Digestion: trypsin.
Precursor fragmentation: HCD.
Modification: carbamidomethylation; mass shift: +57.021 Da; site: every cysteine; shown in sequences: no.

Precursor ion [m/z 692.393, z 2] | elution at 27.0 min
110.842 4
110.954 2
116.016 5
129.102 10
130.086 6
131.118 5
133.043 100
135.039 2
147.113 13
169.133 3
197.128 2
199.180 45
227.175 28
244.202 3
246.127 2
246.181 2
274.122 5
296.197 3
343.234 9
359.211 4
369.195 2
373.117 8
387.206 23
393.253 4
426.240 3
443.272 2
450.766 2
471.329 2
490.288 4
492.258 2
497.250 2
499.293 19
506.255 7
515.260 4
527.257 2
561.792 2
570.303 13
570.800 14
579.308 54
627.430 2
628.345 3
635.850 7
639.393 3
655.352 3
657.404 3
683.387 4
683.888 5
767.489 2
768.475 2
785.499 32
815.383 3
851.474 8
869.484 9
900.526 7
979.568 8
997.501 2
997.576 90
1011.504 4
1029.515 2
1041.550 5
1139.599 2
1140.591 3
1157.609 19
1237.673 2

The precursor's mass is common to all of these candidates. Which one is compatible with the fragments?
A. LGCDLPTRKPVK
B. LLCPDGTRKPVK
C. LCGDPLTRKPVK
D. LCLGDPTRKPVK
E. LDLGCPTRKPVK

B - LLCPDGTRKPVK. Totals of matched b and y ions: 8 for A, 18 for B, 9 for C, 12 for D and 8 for E.

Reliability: 0.99
Ions assigned:
129.102  y1-H2O
130.086  y1-NH3
133.043  imm. C(cam)
147.113  y1
169.133  internal-PV-CO
197.128  internal-PV
199.180  a2
227.175  b2
246.127  internal-LC-CO
246.181  y2
274.122  internal-LC
343.234  y3
359.211  a3
369.195  b3-H2O
373.117  internal-CPD
387.206  b3
393.253  y7 2+
443.272  internal-GTRK
450.766  y8 2+
471.329  y4
490.288  y9-H2O 2+
499.293  y9 2+
527.257  internal-PDGTR
570.303  y10-H2O 2+
570.800  y10-NH3 2+
579.308  y10 2+
627.430  y5
635.850  y11 2+
655.352  internal-PDGTRK
683.387  precursor-H2O 2+
683.888  precursor-H2O 2+ isotope
767.489  y7-H2O
768.475  y7-NH3
785.499  y7
900.526  y8
979.568  y9-H2O
997.576  y9
1041.550  b9
1139.599  y10-H2O
1140.591  y10-NH3
1157.609  y10
1237.673  b11